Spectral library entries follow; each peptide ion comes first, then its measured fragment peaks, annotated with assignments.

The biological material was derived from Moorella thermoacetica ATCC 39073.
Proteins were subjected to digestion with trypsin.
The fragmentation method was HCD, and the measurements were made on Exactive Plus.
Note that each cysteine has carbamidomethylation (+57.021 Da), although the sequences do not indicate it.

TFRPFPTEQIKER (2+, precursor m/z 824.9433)
115.087 8
129.102 25
136.076 6
157.108 9 y1-H2O
158.092 6 y1-NH3
175.119 84 y1
217.133 8
221.128 25 a2
249.123 11 b2
304.162 7 y2
377.229 10 a3
388.196 8 b3-NH3
405.224 74 b3
500.772 12 y8++
622.847 7
649.342 8 b5
673.397 17 y5
692.371 20 y11-NH3++
700.887 8 y11++
737.887 10 b12++
774.416 6 y12++
775.314 7
775.818 10
794.416 7
794.924 22
802.929 86
807.422 7
815.941 17 p-H2O++
816.431 76 p-NH3++
976.488 17 b8
1000.541 31 y8
1048.110 8
1104.542 10 b9
1189.626 9
1217.624 12 b10
1244.675 100 y10
1345.721 9 b11
1446.776 7 a12
1474.769 30 b12
1492.778 7
Estimated confidence: 99%

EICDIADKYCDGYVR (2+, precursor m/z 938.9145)
129.102 13
133.043 20 immonium C(cam)
175.119 30 y1
197.129 9
215.139 34 a2
225.123 8 b2-H2O
243.134 10 b2
276.065 41 int CD
385.154 20 b3-H2O
389.148 17 int ICD
403.162 6 b3
409.172 16
494.272 100 y4
500.181 36 b4-H2O
518.191 33 b4
575.211 7
585.273 6
591.288 8 y5-H2O
603.278 7 a5
609.298 29 y5
613.264 7 b5-H2O
623.778 6 y10++
631.278 9 b5
680.323 17 y11++
737.833 7 y12++
769.330 31 y6
817.849 37 y13++
874.367 7
874.893 6
929.906 42 p-H2O++
932.392 46 y7
1060.487 39 y8
1108.499 7 b9
1175.514 38 y9
1246.552 68 y10
1359.642 16 y11
1383.547 13 b11
1474.657 13 y12
1634.694 13 y13
1635.678 8
Estimated confidence: 99%

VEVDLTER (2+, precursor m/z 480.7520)
70.066 63
72.082 100 immonium V
74.061 14 immonium T
84.045 23 immonium E-H2O
84.081 35
86.097 96 immonium L/I
87.056 8
88.040 6 immonium D
101.071 12
102.055 16 immonium E
110.072 21
112.087 9 immonium R-NH3
115.087 8
120.081 36
129.102 43
130.087 12
136.076 31
143.118 19
147.113 15
158.092 7 y1-NH3
171.113 11
173.128 6
175.119 37 y1
177.102 10
183.113 8
197.129 5
201.123 41 a2
219.149 10
229.118 29 b2
246.157 11
262.152 6
365.701 29
416.224 7
436.222 8
437.230 9
471.720 6
518.294 14 y4
633.320 13 y5
732.388 22 y6
861.430 6 y7
Estimated confidence: 99%

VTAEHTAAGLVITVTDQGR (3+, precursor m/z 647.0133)
136.076 45
173.128 19 a2
175.119 29 y1
185.165 15 int LV-CO
187.144 10 int IT-CO
197.128 10 int IT-H2O
199.180 8
201.123 13 b2
213.160 9 int LV
215.139 11 int IT
219.149 20
235.107 19
248.069 16
296.196 10
341.145 10
360.199 52 y3
462.251 13
475.224 16 y4
476.247 13 b10++
576.273 80 y5
614.843 30
615.344 60 y12++
639.307 10 b6
675.341 56 y6
710.347 12 b7
776.388 100 y7
781.382 16 b8
785.413 16
789.380 15
831.468 12
838.403 47 b9
846.894 26
852.419 9
871.459 8 y8-H2O
889.473 46 y8
895.466 14
923.493 13 a10
933.481 8 b10-H2O
951.488 76 b10
1050.557 48 b11
Estimated confidence: 99%